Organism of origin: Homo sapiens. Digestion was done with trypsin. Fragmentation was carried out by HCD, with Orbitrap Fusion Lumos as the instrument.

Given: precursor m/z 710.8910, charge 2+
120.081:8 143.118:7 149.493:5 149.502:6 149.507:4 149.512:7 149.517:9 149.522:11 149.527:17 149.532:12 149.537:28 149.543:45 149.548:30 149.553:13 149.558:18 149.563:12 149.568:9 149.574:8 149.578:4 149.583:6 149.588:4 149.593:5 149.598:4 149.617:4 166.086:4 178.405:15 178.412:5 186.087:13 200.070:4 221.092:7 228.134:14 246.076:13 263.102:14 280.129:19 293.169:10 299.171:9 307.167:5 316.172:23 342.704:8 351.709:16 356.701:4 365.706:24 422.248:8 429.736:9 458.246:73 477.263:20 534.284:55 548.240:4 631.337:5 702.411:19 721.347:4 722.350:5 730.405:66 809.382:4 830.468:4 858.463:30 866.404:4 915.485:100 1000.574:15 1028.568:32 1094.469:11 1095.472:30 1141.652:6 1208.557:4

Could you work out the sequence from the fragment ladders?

Neutral precursor mass: 1419.767 Da, from m/z 710.8910 at charge 2+.

With a proton (1.007) as the starting point, the b ladder from the N-terminus reads:
b2 477.263: +476.256 = a gap consistent with D + G, after taking off the terminal +304.21
b3 534.284: +57.021 = G
b4 631.337: +97.053 = P
b5 730.405: +99.068 = V
b6 858.463: +128.058 = Q
b7 915.485: +57.022 = G
b8 1028.568: +113.083 = L/I
b9 1141.652: +113.084 = L/I
Delta mass, final b ion to full peptide (MH+ minus water): 261.11 = a gap consistent with F + N

The steps fix {476.256}GPVQGLL{261.11}, where a mass stands for residues that they leave open. Each L may be isoleucine.

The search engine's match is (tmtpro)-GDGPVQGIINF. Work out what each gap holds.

(tmtpro)-GD weighs 476.256, for the gap of 476.256.
NF weighs 261.111, for the gap of 261.11.
Its calculated mass is 1419.768 Da, and the precursor gives 1419.767.

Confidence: very strong
Marked peaks: 166.086: y1, 280.129: y2, 477.263: b2, 534.284: b3, 631.337: b4, 730.405: b5, 858.463: b6, 915.485: b7, 1028.568: b8, 1141.652: b9, 263.102: y2-NH3, 702.411: a5, 830.468: a6, 1000.574: a8, 299.171: int QGI, 120.081: F immonium